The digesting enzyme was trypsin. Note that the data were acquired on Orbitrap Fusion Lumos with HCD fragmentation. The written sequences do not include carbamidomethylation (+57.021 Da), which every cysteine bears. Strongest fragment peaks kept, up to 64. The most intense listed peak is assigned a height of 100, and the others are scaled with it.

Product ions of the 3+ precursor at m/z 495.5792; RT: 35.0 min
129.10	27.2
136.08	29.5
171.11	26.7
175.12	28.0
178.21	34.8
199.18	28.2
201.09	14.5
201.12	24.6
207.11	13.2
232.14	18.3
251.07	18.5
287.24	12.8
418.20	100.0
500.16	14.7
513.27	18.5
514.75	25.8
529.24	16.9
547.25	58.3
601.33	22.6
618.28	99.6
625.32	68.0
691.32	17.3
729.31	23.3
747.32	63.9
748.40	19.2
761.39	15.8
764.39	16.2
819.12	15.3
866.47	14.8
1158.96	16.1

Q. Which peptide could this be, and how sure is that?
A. LVEDPALEAEGDAR
Assignment confidence: 99%

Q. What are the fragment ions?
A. 418.20: y4 | 618.28: y6 | 625.32: b6 | 747.32: y7 | 547.25: y5 | 175.12: y1 | 514.75: y10++ | 729.31: y7-H2O | 529.24: y5-H2O | 201.09: int. EA

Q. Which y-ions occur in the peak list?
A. y1, y4, y5, y6, y7 and y10.

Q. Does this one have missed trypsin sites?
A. No site was missed.

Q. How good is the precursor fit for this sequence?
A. The calculated m/z is 495.5791, so the error is +0.2 ppm.

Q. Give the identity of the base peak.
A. m/z 418.20 represents y4, namely the last 4 residues (GDAR), charge 1+.